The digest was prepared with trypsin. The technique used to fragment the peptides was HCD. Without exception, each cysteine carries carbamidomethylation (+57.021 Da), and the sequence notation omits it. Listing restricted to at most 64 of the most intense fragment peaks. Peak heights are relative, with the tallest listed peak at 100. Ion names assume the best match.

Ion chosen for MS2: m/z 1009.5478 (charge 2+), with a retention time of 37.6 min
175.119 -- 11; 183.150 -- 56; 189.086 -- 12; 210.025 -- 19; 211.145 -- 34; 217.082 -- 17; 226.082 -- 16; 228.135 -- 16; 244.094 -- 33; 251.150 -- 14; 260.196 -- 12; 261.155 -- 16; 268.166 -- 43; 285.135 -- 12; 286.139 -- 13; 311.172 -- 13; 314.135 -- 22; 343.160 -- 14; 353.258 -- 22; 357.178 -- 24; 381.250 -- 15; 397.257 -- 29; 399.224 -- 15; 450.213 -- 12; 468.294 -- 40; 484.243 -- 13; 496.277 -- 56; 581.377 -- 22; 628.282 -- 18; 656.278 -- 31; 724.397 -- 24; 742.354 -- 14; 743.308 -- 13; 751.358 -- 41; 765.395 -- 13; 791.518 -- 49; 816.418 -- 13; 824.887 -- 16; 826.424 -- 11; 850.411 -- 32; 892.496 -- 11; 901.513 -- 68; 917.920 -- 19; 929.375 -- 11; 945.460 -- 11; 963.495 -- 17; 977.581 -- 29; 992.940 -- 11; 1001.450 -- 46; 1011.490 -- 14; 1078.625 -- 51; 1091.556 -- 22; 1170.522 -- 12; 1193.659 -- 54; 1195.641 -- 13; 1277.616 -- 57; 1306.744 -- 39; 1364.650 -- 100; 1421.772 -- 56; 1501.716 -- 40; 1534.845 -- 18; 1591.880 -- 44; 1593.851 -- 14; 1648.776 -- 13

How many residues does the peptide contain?
19 amino acid residues.

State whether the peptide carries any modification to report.
The answer is no.

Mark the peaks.
901.513 [y17(2+)], 1421.772 [y13], 496.277 [PLGLD internal], 1193.659 [y11], 1078.625 [y10], 791.518 [y7], 1591.880 [y15], 268.166 [PLG internal], 468.294 [y4], 1306.744 [y12], 397.257 [y3], 977.581 [y9], 581.377 [y5], 314.135 [b3], 1534.845 [y14], 217.082 [b2], 381.250 [PLGL internal], 399.224 [LGLD internal], 484.243 [b5], 286.139 [a3], 260.196 [y2], 189.086 [a2], 892.496 [y17-18(2+)]

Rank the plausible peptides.
SEPLGLDLDTGEPIIAHLK
Reliability: near certain, 99%

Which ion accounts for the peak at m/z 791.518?
Assignment for m/z 791.518: y7, i.e. the last 7 residues (PIIAHLK), charge 1+.

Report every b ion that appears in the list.
b2, b3 and b5.

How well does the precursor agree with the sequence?
The m/z calculates to 1009.5439, so the error is +3.9 ppm.